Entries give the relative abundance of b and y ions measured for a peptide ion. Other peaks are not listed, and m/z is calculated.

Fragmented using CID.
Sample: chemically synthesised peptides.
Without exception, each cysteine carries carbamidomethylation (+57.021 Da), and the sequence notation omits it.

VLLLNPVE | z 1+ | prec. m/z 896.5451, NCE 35
326.244 16 b3
344.182 26 y3
439.328 7 b4
458.225 44 y4
553.371 100 b5
571.309 9 y5
650.424 16 b6
684.393 17 y6
749.492 29 b7
797.477 11 y7

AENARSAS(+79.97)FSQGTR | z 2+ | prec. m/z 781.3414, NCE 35
276.167 4 y2
315.130 2 b3
333.188 21 y3
461.247 15 y4
510.711 2 y9(2+)
542.268 28 b5
548.279 36 y5
588.761 3 y10(2+)
624.280 8 y11(2+)
629.300 8 b6
681.302 39 y12(2+)
694.286 7 b13(2+)
695.347 100 y6
700.337 43 b7
745.823 12 y13(2+)
862.345 19 y7
867.336 3 b8
933.383 9 y8
1014.404 4 b9
1020.415 23 y9
1101.436 12 b10
1176.516 2 y10
1229.495 8 b11
1286.516 2 b12
1387.564 1 b13

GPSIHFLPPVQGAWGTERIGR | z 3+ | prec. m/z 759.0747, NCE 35
251.166 2 y4(2+)
315.688 2 y5(2+)
320.166 1 b6(2+)
345.224 2 y3
492.257 6 b5
501.326 1 y4
551.791 1 y10(2+)
615.821 2 y11(2+)
639.325 11 b6
665.355 2 y12(2+)
713.881 4 y13(2+)
731.416 3 y6
744.393 4 b14(2+)
752.409 12 b7
762.408 12 y14(2+)
788.437 1 y7
818.950 73 y15(2+)
892.484 100 y16(2+)
946.515 1 b9
961.013 63 y17(2+)
966.000 1 b18(2+)
1017.555 6 y18(2+)
1045.583 1 b10
1051.052 1 b20(2+)
1061.071 8 y19(2+)

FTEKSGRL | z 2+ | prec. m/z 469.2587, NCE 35
249.123 19 b2
280.679 7 y5(2+)
345.224 37 y3
378.166 7 b3
395.725 74 y7(2+)
403.711 59 b7(2+)
432.257 100 y4
506.261 4 b4
560.352 67 y5
593.293 4 b5
689.394 67 y6

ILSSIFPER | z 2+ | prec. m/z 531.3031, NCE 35
175.119 5 y1
227.175 28 b2
274.645 8 y4(2+)
304.162 1 y2
314.207 10 b3
401.214 27 y3
418.219 9 y7(2+)
474.761 9 y8(2+)
514.324 40 b5
548.283 80 y4
661.367 19 y5
748.399 13 y6
758.445 1 b7
835.431 100 y7
887.487 6 b8
948.515 3 y8

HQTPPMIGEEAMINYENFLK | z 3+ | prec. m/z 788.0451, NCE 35
260.197 3 y2
261.158 1 y4(2+)
266.125 1 b2
281.143 1 b5(2+)
367.172 2 b3
403.205 2 b7(2+)
407.265 7 y3
431.716 2 b8(2+)
464.225 1 b4
496.237 4 b9(2+)
520.774 2 y8(2+)
521.308 25 y4
561.278 13 b5
586.294 3 y9(2+)
596.277 46 b11(2+)
621.813 5 y10(2+)
650.351 19 y5
661.797 51 b12(2+)
686.334 5 y11(2+)
692.318 10 b6
718.339 100 b13(2+)
750.856 4 y12(2+)
775.361 37 b14(2+)
779.366 37 y13(2+)
805.403 9 b7
813.414 22 y6
835.908 3 y14(2+)
856.892 29 b15(2+)
862.424 4 b8
921.413 37 b16(2+)
927.457 71 y7
949.955 1 y16(2+)
978.435 16 b17(2+)
991.467 5 b9
998.481 4 y17(2+)
1040.541 35 y8
1049.005 4 y18(2+)
1051.969 38 b18(2+)
1108.511 79 b19(2+)
1113.035 2 y19(2+)
1120.509 3 b10
1171.582 11 y9
1191.546 6 b11
1242.619 6 y10
1322.587 5 b12
1435.671 2 b13

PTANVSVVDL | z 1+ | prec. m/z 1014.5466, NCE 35
384.188 9 b4
483.256 27 b5
532.298 1 y5
570.288 12 b6
669.357 24 b7
745.409 3 y7
768.425 41 b8
816.446 5 y8
883.452 100 b9
917.494 4 y9

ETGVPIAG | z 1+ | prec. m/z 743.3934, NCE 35
357.213 100 y4
387.187 4 b4
456.282 3 y5
484.240 1 b5
513.303 2 y6
597.324 21 b6
668.361 29 b7

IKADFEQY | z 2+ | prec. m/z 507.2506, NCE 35
182.081 48 y1
242.186 25 b2
310.140 20 y2
313.223 2 b3
352.684 3 b6(2+)
416.714 36 b7(2+)
428.250 21 b4
439.182 9 y3
450.709 1 y7(2+)
575.319 22 b5
586.251 11 y4
701.278 3 y5
704.361 41 b6
772.315 40 y6
832.420 100 b7
900.410 7 y7

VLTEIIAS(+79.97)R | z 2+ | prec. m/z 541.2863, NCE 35
175.119 6 y1
213.160 37 b2
314.207 16 b3
342.117 22 y2
384.686 8 y6(2+)
413.154 28 y3
435.210 30 y7(2+)
443.250 42 b4
491.752 31 y8(2+)
526.238 66 y4
556.334 28 b5
639.323 35 y5
669.418 27 b6
740.455 16 b7
768.365 23 y6
869.413 100 y7
907.454 2 b8
982.497 2 y8

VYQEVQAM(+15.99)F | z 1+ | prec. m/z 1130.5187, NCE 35
384.159 3 y3
391.198 3 b3
512.217 26 y4
520.240 13 b4
611.286 14 y5
619.309 26 b5
740.328 6 y6
747.367 36 b6
818.404 75 b7
868.387 13 y7
965.440 100 b8
1031.450 2 y8